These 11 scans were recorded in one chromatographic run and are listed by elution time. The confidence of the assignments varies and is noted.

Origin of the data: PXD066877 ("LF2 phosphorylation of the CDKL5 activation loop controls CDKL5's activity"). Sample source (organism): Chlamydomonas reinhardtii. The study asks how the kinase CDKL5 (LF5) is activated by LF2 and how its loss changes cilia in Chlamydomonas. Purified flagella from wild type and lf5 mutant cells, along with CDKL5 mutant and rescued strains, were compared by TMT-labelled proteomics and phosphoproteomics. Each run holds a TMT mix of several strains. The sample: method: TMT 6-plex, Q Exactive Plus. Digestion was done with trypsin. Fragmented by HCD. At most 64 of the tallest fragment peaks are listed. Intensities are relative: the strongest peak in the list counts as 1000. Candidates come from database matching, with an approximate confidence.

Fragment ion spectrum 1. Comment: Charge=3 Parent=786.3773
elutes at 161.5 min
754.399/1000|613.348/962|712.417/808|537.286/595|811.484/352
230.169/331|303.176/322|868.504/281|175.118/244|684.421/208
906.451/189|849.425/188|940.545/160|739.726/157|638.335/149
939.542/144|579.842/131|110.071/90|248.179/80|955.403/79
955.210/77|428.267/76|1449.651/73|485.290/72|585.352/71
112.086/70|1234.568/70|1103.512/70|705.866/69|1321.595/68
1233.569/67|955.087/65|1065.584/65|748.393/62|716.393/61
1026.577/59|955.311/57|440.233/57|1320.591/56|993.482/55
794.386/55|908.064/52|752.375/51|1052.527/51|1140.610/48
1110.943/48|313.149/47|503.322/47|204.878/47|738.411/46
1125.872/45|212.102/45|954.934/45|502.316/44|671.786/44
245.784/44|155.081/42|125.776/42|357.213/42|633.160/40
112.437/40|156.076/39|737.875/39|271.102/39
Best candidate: [+229.1629]-PTGQVVGASGGS[+79.9663]GSGPNTPHGAR
Confidence in the match: 0.90
Next best: [+229.1629]-PTGQVVGASGGSGS[+79.9663]GPNTPHGAR (0.10)
These differ only in where the modification sits.
Modifications: a TMT 6/10/11-plex tag on the N-terminus and phosphorylation on S12
Precursor mass error: -1.0 ppm
Intensity explained: 68%
Cleavages seen: 18 of 22
Species: Chlamydomonas reinhardtii
Observed mass: 2356.110 Da
Matched peaks, assuming the first: 175.118 = y1+ | 303.176 = y3+ | 440.233 = y4+ | 537.286 = y5+ | 638.335 = y6+ | 752.375 = y7+ | 849.425 = y8+ | 906.451 = y9+ | 993.482 = y10+ | 428.267 = b2+ | 485.290 = b3+ | 613.348 = b4+ | 712.417 = b5+ | 811.484 = b6+ | 868.504 = b7+ | 939.542 = b8+ | 1026.577 = b9+ | 1140.610 = b11+ | 1233.569 = y14-H3PO4+ | 1320.591 = y15-H3PO4+ | 1065.584 = b10-H2O+ | 585.352 = a4+ | 684.421 = a5+ | 155.081 = internal GP | 212.102 = internal PN | 313.149 = internal PNT | 110.071 = immonium H | 112.086 = immonium R-NH3 | 230.169 = intact tag | 940.545 = b8+ isotope | 1234.568 = y14-H3PO4+ isotope | 1321.595 = y15-H3PO4+ isotope

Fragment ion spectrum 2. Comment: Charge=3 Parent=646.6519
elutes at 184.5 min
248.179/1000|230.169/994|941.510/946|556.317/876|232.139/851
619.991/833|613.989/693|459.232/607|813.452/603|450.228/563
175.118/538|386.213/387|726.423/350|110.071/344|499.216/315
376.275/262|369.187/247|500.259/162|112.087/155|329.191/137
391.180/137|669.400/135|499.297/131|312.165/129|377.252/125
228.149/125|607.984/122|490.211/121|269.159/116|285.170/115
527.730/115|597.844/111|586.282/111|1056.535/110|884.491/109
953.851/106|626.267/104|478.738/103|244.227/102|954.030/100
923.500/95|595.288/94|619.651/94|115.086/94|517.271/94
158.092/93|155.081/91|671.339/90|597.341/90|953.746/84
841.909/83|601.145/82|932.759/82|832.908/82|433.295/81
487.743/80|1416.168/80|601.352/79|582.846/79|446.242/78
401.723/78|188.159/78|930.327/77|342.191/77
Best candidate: [+229.1629]-RS[+79.9663]NGGTDGASGLGLGPGR
Confidence in the match: 0.99
Modifications: a TMT 6/10/11-plex tag on the N-terminus and phosphorylation on S2
Precursor mass error: +1.0 ppm
Intensity explained: 63%
Cleavages seen: 13 of 17
Species: Chlamydomonas reinhardtii
Observed mass: 1936.934 Da
Matched peaks: 175.118 = y1+ | 232.139 = y2+ | 329.191 = y3+ | 386.213 = y4+ | 499.297 = y5+ | 556.317 = y6+ | 669.400 = y7+ | 726.423 = y8+ | 813.452 = y9+ | 884.491 = y10+ | 941.510 = y11+ | 1056.535 = y12+ | 391.180 = b5++ | 499.216 = b7++ | 527.730 = b8++ | 158.092 = y1-NH3+ | 312.165 = y3-NH3+ | 369.187 = y4-NH3+ | 923.500 = y11-H2O+ | 228.149 = b2-H3PO4++ | 285.170 = b3-H3PO4++ | 342.191 = b5-H3PO4++ | 450.228 = b7-H3PO4++ | 490.211 = b7-H2O++ | 478.738 = b8-H3PO4++ | 586.282 = b11-H3PO4++ | 626.267 = b11-H2O++ | 671.339 = b13-H3PO4++ | 613.989 = precursor-H3PO4+++ | 155.081 = internal GP | 112.087 = immonium R-NH3 | 230.169 = intact tag

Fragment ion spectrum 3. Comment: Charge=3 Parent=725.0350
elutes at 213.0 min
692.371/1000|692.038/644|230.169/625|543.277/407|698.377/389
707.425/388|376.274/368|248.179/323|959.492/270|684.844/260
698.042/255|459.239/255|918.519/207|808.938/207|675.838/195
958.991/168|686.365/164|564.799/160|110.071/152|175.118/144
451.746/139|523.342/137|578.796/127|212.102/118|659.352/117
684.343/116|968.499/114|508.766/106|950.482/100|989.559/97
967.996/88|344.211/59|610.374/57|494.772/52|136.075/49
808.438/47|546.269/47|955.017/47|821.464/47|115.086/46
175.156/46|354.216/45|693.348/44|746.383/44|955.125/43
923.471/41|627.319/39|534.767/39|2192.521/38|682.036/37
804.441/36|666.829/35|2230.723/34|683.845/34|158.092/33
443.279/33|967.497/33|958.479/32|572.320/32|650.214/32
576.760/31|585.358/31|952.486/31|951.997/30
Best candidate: [+229.1629]-NDSLSRNS[+79.9663]APNPSFK[+229.1629] at M+1
Confidence in the match: 0.99
Modifications: a TMT 6/10/11-plex tag on the N-terminus, phosphorylation on S8 and a TMT 6/10/11-plex tag on K15
Intensity explained: 61%
Cleavages seen: 14 of 14
Species: Chlamydomonas reinhardtii
Observed mass: 2172.083 Da (M+1 peak)
Matched peaks: 376.274 = y1+ | 523.342 = y2+ | 610.374 = y3+ | 707.425 = y4+ | 354.216 = y4++ | 821.464 = y5+ | 918.519 = y6+ | 989.559 = y7+ | 344.211 = b1+ | 459.239 = b2+ | 546.269 = b3+ | 659.352 = b4+ | 746.383 = b5+ | 451.746 = b6++ | 508.766 = b7++ | 804.441 = y5-NH3+ | 808.438 = y13-H3PO4++ | 543.277 = b8-H3PO4++ | 578.796 = b9-H3PO4++ | 627.319 = b10-H3PO4++ | 684.343 = b11-H3PO4++ | 692.038 = precursor-H3PO4+++ | 230.169 = intact tag | 684.844 = b11-H3PO4++ isotope | 692.371 = precursor-H3PO4+++ isotope | 808.938 = y13-H3PO4++ isotope

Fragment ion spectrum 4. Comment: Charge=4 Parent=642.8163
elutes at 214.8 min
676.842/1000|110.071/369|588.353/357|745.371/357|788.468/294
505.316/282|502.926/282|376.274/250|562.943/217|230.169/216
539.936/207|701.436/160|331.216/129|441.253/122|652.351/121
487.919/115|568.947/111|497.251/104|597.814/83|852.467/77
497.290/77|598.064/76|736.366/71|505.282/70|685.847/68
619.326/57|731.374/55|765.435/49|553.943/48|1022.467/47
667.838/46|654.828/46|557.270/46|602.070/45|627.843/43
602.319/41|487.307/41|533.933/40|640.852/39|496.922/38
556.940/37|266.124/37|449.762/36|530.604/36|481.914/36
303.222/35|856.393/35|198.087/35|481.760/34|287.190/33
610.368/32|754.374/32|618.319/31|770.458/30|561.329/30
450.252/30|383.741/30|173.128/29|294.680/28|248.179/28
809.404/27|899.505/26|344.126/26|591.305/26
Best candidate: [+229.1629]-TPS[+79.9663]LRDQPMDHQSLM[+15.9949]EK[+229.1629] at M+1
Confidence in the match: 0.95
Next best: [+229.1629]-T[+79.9663]PSLRDQPMDHQSLM[+15.9949]EK[+229.1629] at M+1 (0.05)
These differ only in where the modification sits.
Modifications: a TMT 6/10/11-plex tag on the N-terminus, phosphorylation on S3, oxidation on M15 and a TMT 6/10/11-plex tag on K17
Intensity explained: 64%
Cleavages seen: 6 of 16
Observed mass: 2567.236 Da (M+1 peak)
Matched peaks, assuming the first: 376.274 = y1+ | 505.316 = y2+ | 652.351 = y3+ | 765.435 = y4+ | 852.467 = y5+ | 331.216 = b1+ | 487.307 = y2-H2O+ | 588.353 = y3-CH4SO+ | 701.436 = y4-CH4SO+ | 788.468 = y5-CH4SO+ | 481.760 = y6-H2O++ | 497.290 = b3-H3PO4+ | 610.368 = b4-H3PO4+ | 383.741 = b5-H3PO4++ | 441.253 = b6-H3PO4++ | 505.282 = b7-H3PO4++ | 619.326 = b9-H3PO4++ | 676.842 = b10-H3PO4++ | 745.371 = b11-H3PO4++ | 809.404 = b12-H3PO4++ | 303.222 = a1+ | 266.124 = internal HQ | 344.126 = internal PMD | 110.071 = immonium H | 230.169 = intact tag

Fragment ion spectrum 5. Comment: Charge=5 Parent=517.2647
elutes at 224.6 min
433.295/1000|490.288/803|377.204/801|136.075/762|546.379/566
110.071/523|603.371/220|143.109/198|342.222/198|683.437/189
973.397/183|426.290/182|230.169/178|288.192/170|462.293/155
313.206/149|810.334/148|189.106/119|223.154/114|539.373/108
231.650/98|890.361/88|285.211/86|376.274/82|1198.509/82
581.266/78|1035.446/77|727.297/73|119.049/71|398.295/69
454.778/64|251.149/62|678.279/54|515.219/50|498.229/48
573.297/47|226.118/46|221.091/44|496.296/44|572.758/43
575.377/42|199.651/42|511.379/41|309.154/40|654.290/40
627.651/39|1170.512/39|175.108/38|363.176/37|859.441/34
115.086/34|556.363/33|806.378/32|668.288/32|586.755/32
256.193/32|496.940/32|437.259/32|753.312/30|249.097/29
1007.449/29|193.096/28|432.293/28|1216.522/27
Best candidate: [+229.1629]-M[+15.9949]LIYGGDERPDT[+79.9663]PQHIGK[+229.1629] at M+1
Confidence in the match: 0.98
Modifications: a TMT 6/10/11-plex tag on the N-terminus, oxidation on M1, phosphorylation on T12 and a TMT 6/10/11-plex tag on K18
Intensity explained: 71%
Cleavages seen: 8 of 17
Species: Chlamydomonas reinhardtii
Observed mass: 2581.287 Da (M+1 peak)
Matched peaks: 376.274 = y1+ | 433.295 = y2+ | 546.379 = y3+ | 683.437 = y4+ | 342.222 = y4++ | 454.778 = y6++ | 377.204 = b1+ | 490.288 = b2+ | 603.371 = b3+ | 496.296 = y7-H3PO4++ | 859.441 = y14-H3PO4++ | 426.290 = b2-CH4SO+ | 539.373 = b3-CH4SO+ | 462.293 = a2+ | 575.377 = a3+ | 193.096 = internal YG-CO | 221.091 = internal YG | 223.154 = internal HI-CO | 226.118 = internal PQ | 251.149 = internal HI | 363.176 = internal PQH | 498.229 = internal DERP | 110.071 = immonium H | 136.075 = immonium Y | 230.169 = intact tag

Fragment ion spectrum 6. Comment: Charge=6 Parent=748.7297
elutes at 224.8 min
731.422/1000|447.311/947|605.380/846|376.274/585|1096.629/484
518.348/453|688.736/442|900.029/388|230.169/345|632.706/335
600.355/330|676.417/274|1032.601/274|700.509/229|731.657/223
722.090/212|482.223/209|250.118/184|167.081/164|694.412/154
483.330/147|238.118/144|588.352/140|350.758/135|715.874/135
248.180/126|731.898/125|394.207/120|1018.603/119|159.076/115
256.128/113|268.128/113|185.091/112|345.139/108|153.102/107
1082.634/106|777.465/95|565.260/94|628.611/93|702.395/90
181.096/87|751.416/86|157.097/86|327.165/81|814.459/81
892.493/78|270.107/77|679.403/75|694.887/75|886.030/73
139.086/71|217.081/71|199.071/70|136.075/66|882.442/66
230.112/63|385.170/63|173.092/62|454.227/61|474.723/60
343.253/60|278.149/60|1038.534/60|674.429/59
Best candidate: [+229.1629]-LK[+229.1629]PPAPERPPQEPPAQPST[+79.9663]PPSAEPSAATGADTASAAK[+229.1629] at M+2
Confidence in the match: 0.35
Next best: [+229.1629]-LK[+229.1629]PPAPERPPQEPPAQPSTPPSAEPS[+79.9663]AATGADTASAAK[+229.1629] at M+2 (0.15); [+229.1629]-LK[+229.1629]PPAPERPPQEPPAQPSTPPS[+79.9663]AEPSAATGADTASAAK[+229.1629] at M+2 (0.15); [+229.1629]-LK[+229.1629]PPAPERPPQEPPAQPSTPPSAEPSAAT[+79.9663]GADTASAAK[+229.1629] at M+2 (0.15)
These differ only in where the modification sits.
Observed mass: 4486.335 Da (M+2 peak)
Matched peaks, assuming the first: 376.274 = y1+ | 447.311 = y2+ | 518.348 = y3+ | 605.380 = y4+ | 676.417 = y5+ | 777.465 = y6+ | 892.493 = y7+ | 343.253 = b1+ | 700.509 = b2+ | 350.758 = b2++ | 483.330 = b5++ | 674.429 = b8++ | 900.029 = b12++ | 600.355 = b12+++ | 632.706 = b13+++ | 1032.601 = b15++ | 688.736 = b15+++ | 1096.629 = b16++ | 731.422 = b16+++ | 588.352 = y4-NH3+ | 715.874 = y14-NH3++ | 157.097 = internal PS-CO | 159.076 = internal SA | 167.081 = internal PS-H2O | 173.092 = internal AT | 185.091 = internal PS | 199.071 = internal DT-H2O | 217.081 = internal DT | 230.112 = internal SAA | 238.118 = internal PSA-H2O | 256.128 = internal PSA | 327.165 = internal PSAA | 345.139 = internal TGAD | 385.170 = internal PSAE | 394.207 = internal PPAQ | 482.223 = internal PPSAE | 230.169 = intact tag

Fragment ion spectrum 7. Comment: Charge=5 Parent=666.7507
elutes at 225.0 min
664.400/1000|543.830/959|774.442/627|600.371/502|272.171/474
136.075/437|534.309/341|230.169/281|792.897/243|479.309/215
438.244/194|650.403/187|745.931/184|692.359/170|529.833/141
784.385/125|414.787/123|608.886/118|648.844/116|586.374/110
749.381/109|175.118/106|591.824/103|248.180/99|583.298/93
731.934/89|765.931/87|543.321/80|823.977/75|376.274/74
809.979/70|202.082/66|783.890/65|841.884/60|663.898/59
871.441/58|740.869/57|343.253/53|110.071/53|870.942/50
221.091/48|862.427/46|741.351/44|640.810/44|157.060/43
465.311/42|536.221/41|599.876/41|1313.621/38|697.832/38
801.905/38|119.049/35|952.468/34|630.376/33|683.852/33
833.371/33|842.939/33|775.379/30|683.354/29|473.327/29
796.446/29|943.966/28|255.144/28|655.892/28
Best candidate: [+229.1629]-IQK[+229.1629]EELQYGVSNSNDGTNK[+229.1629]PS[+79.9663]PR at M+1
Confidence in the match: 0.99
Modifications: a TMT 6/10/11-plex tag on the N-terminus, a TMT 6/10/11-plex tag on K3, a TMT 6/10/11-plex tag on K19 and phosphorylation on S21
Intensity explained: 80%
Cleavages seen: 16 of 22
Species: Chlamydomonas reinhardtii
Observed mass: 3328.717 Da (M+1 peak)
Matched peaks: 175.118 = y1+ | 272.171 = y2+ | 536.221 = y4+ | 583.298 = y8++ | 640.810 = y9++ | 697.832 = y10++ | 741.351 = y11++ | 841.884 = y13++ | 343.253 = b1+ | 414.787 = b3++ | 479.309 = b4++ | 543.830 = b5++ | 600.371 = b6++ | 664.400 = b7++ | 745.931 = b8++ | 774.442 = b9++ | 823.977 = b10++ | 255.144 = y2-NH3+ | 438.244 = y4-H3PO4+ | 534.309 = y8-H3PO4++ | 591.824 = y9-H3PO4++ | 648.844 = y10-H3PO4++ | 692.359 = y11-H3PO4++ | 749.381 = y12-H3PO4++ | 792.897 = y13-H3PO4++ | 833.371 = y13-NH3++ | 870.942 = y15-H3PO4++ | 952.468 = y16-H3PO4++ | 655.892 = b7-NH3++ | 765.931 = b9-NH3++ | 202.082 = internal SN | 221.091 = internal YG | 630.376 = internal GTNK[+229.1629] | 136.075 = immonium Y | 230.169 = intact tag | 871.441 = y15-H3PO4++ isotope

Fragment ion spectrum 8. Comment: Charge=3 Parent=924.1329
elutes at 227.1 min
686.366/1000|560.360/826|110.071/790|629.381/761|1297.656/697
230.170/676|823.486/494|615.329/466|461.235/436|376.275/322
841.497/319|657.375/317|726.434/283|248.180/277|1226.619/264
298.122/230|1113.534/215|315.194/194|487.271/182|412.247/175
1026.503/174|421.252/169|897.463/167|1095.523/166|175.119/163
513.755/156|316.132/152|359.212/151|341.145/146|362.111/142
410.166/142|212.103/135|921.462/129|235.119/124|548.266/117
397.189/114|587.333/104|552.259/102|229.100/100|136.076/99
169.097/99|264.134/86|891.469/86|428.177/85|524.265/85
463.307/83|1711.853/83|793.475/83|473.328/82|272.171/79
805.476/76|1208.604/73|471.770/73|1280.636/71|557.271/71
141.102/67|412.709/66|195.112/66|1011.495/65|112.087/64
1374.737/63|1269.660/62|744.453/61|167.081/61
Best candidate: [+229.1629]-EQQAPNESLAPMSVHPPS[+79.9663]PSK[+229.1629] at M+1
Confidence in the match: 0.99
Modifications: a TMT 6/10/11-plex tag on the N-terminus, phosphorylation on S18 and a TMT 6/10/11-plex tag on K21
Intensity explained: 79%
Cleavages seen: 15 of 20
Species: Chlamydomonas reinhardtii
Observed mass: 2769.377 Da (M+1 peak)
Matched peaks: 376.275 = y1+ | 463.307 = y2+ | 560.360 = y3+ | 412.709 = y5++ | 921.462 = y6+ | 461.235 = y6++ | 359.212 = b1+ | 487.271 = b2+ | 615.329 = b3+ | 686.366 = b4+ | 897.463 = b6+ | 1026.503 = b7+ | 1113.534 = b8+ | 1226.619 = b9+ | 1297.656 = b10+ | 1711.853 = b14+ | 272.171 = y3-NH3++ | 629.381 = y4-H3PO4+ | 315.194 = y4-H3PO4++ | 726.434 = y5-H3PO4+ | 823.486 = y6-H3PO4+ | 412.247 = y6-H3PO4++ | 1374.737 = y11-H3PO4+ | 1095.523 = b8-H2O+ | 1208.604 = b9-H2O+ | 1280.636 = b10-NH3+ | 587.333 = a3+ | 1269.660 = a10+ | 141.102 = internal AP-CO | 169.097 = internal AP | 195.112 = internal PP | 212.103 = internal PN | 229.100 = internal PM | 235.119 = internal HP | 298.122 = internal PMS-H2O | 316.132 = internal PMS | 341.145 = internal PNE | 362.111 = internal PPS[+79.9663] | 428.177 = internal PNES | 552.259 = internal PMSVH | 110.071 = immonium H | 230.170 = intact tag

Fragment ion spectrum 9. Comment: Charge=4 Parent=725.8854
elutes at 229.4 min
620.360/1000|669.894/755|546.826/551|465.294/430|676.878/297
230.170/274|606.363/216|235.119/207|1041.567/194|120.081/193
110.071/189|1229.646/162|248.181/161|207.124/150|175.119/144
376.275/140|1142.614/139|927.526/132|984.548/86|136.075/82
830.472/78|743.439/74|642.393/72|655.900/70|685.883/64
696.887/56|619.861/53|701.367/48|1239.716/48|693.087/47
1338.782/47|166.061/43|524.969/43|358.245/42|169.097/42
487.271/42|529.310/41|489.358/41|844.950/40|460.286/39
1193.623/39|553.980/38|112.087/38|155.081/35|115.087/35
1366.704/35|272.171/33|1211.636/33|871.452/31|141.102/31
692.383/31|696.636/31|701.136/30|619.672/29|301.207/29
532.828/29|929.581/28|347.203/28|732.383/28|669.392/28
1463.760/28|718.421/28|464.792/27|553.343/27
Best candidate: [+229.1629]-K[+229.1629]QVDYFVPHSTGGPSTLS[+79.9663]LTAR at M+1
Confidence in the match: 0.98
Modifications: a TMT 6/10/11-plex tag on the N-terminus, a TMT 6/10/11-plex tag on K1 and phosphorylation on S18
Intensity explained: 75%
Cleavages seen: 11 of 21
Species: Chlamydomonas reinhardtii
Observed mass: 2899.512 Da (M+1 peak)
Matched peaks: 175.119 = y1+ | 347.203 = y3+ | 460.286 = y4+ | 358.245 = b2++ | 929.581 = b4+ | 465.294 = b4++ | 546.826 = b5++ | 1239.716 = b6+ | 620.360 = b6++ | 1338.782 = b7+ | 669.894 = b7++ | 718.421 = b8++ | 524.969 = b9+++ | 830.472 = b10++ | 553.980 = b10+++ | 529.310 = y5-H3PO4+ | 642.393 = y6-H3PO4+ | 743.439 = y7-H3PO4+ | 927.526 = y9-H3PO4+ | 984.548 = y10-H3PO4+ | 1041.567 = y11-H3PO4+ | 1142.614 = y12-H3PO4+ | 1229.646 = y13-H3PO4+ | 1366.704 = y14-H3PO4+ | 1463.760 = y15-H3PO4+ | 732.383 = y15-H3PO4++ | 701.136 = precursor-H3PO4++++ | 155.081 = internal GP | 207.124 = internal PH-CO | 235.119 = internal PH | 110.071 = immonium H | 112.087 = immonium R-NH3 | 120.081 = immonium F | 136.075 = immonium Y | 230.170 = intact tag

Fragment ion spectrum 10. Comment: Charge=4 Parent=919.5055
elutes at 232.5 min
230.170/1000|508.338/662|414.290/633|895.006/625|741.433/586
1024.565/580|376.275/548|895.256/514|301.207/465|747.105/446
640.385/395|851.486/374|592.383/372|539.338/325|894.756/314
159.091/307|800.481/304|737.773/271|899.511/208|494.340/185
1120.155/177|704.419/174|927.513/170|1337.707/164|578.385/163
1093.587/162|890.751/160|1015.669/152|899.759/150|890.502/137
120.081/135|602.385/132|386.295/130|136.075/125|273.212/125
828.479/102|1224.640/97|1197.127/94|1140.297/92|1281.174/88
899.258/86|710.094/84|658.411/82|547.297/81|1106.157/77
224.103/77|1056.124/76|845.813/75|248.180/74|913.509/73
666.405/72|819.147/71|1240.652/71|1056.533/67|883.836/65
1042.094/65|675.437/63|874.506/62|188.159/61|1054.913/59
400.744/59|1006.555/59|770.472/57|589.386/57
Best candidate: [+229.1629]-ALPFK[+229.1629]PAPTEK[+229.1629]ENQPFS[+79.9663]PWTTYK[+229.1629] at M+1
Confidence in the match: 0.99
Modifications: a TMT 6/10/11-plex tag on the N-terminus, a TMT 6/10/11-plex tag on K5, a TMT 6/10/11-plex tag on K11, phosphorylation on S17 and a TMT 6/10/11-plex tag on K23
Intensity explained: 75%
Cleavages seen: 15 of 22
Species: Chlamydomonas reinhardtii
Observed mass: 3673.993 Da (M+1 peak)
Matched peaks: 376.275 = y1+ | 539.338 = y2+ | 640.385 = y3+ | 741.433 = y4+ | 927.513 = y5+ | 1024.565 = y6+ | 301.207 = b1+ | 414.290 = b2+ | 658.411 = b4+ | 1015.669 = b5+ | 508.338 = b5++ | 592.383 = b7++ | 666.405 = b12+++ | 1056.124 = b13++ | 704.419 = b13+++ | 1120.155 = b14++ | 747.105 = b14+++ | 828.479 = b16+++ | 1006.555 = y6-H2O+ | 1093.587 = y7-H3PO4+ | 547.297 = y7-H3PO4++ | 1240.652 = y8-H3PO4+ | 1337.707 = y9-H3PO4+ | 1197.127 = y16-H3PO4++ | 1281.174 = y18-H3PO4++ | 273.212 = a1+ | 386.295 = a2+ | 894.756 = precursor-H3PO4++++ | 602.385 = internal PFK[+229.1629] | 770.472 = internal PFK[+229.1629]PA | 120.081 = immonium F | 136.075 = immonium Y | 159.091 = immonium W | 230.170 = intact tag | 895.006 = precursor-H3PO4++++ isotope | 895.256 = precursor-H3PO4++++ 2nd isotope

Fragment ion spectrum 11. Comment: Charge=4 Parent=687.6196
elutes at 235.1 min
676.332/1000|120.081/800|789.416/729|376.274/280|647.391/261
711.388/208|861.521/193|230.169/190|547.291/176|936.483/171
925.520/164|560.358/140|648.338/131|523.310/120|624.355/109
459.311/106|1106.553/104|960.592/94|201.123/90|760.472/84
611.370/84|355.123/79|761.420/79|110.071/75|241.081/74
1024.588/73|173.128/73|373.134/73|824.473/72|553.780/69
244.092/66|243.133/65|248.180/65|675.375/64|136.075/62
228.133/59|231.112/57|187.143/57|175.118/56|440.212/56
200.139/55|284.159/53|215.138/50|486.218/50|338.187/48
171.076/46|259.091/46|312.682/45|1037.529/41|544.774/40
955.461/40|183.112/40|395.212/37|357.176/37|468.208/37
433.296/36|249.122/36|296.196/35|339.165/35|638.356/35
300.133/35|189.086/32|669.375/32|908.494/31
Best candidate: [+229.1629]-STEEIFTSLEENIVTLSTM[+15.9949]K[+229.1629] at M+1
Confidence in the match: 0.98
Modifications: a TMT 6/10/11-plex tag on the N-terminus, oxidation on M19 and a TMT 6/10/11-plex tag on K20
Intensity explained: 87%
Cleavages seen: 12 of 19
Species: Chlamydomonas reinhardtii
Observed mass: 2746.449 Da (M+1 peak)
Matched peaks: 376.274 = y1+ | 523.310 = y2+ | 624.355 = y3+ | 312.682 = y3++ | 711.388 = y4+ | 824.473 = y5+ | 925.520 = y6+ | 1024.588 = y7+ | 547.291 = b3+ | 676.332 = b4+ | 789.416 = b5+ | 936.483 = b6+ | 1037.529 = b7+ | 459.311 = y2-CH4SO+ | 560.358 = y3-CH4SO+ | 647.391 = y4-CH4SO+ | 760.472 = y5-CH4SO+ | 861.521 = y6-CH4SO+ | 908.494 = y6-NH3+ | 960.592 = y7-CH4SO+ | 1106.553 = b8-H2O+ | 648.338 = a4+ | 761.420 = a5+ | 171.076 = internal TS-H2O | 173.128 = internal SL-CO | 183.112 = internal SL-H2O | 187.143 = internal TL-CO | 189.086 = internal TS | 200.139 = internal NI-CO | 201.123 = internal SL | 215.138 = internal TL | 228.133 = internal NI | 231.112 = internal FT-H2O | 241.081 = internal EE-H2O | 243.133 = internal EI | 244.092 = internal EN | 249.122 = internal FT | 259.091 = internal EE | 339.165 = internal ENI-H2O | 355.123 = internal EEN-H2O | 357.176 = internal ENI | 373.134 = internal EEN | 486.218 = internal LEEN | 120.081 = immonium F | 230.169 = intact tag